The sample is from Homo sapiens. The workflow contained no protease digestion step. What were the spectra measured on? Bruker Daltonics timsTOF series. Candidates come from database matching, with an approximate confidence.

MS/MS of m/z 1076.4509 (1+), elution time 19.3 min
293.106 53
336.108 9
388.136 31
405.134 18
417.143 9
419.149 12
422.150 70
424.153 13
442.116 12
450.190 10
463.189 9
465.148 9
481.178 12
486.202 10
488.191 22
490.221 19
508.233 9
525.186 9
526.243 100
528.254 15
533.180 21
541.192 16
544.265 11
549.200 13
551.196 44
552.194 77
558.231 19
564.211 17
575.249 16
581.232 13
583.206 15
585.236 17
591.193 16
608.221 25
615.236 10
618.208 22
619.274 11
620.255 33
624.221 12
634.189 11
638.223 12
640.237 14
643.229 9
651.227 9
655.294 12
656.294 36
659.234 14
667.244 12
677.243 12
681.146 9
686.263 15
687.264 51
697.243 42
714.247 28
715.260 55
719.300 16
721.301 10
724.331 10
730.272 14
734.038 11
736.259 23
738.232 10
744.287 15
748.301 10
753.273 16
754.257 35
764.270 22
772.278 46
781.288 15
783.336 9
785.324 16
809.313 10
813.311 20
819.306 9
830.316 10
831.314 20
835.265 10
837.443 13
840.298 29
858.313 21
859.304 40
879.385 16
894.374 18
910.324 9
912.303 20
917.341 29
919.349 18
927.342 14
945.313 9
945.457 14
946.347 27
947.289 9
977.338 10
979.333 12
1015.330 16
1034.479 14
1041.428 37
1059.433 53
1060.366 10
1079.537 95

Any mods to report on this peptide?
None.

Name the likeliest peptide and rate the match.
YEEEYGSSL
Posterior probability: 0.90

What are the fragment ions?
y5: 526.243
y6: 655.294
b2: 293.106
b3: 422.150
b4: 551.196
b5: 714.247
b7: 858.313
b8: 945.313
y5-H2O: 508.233
b4-H2O: 533.180
b6-H2O: 753.273
b7-H2O: 840.298
b8-H2O: 927.342
a5: 686.263
a7: 830.316
a8: 917.341
p-NH3: 1059.433
internal-EEE: 388.136

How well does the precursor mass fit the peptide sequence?
Theoretical m/z = 1076.4419, thus error = +8.4 ppm.

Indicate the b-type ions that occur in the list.
b2, b3, b4, b5, b7 and b8.

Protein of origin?
Annexin A5 (ANXA5, P08758), residues 129 to 137.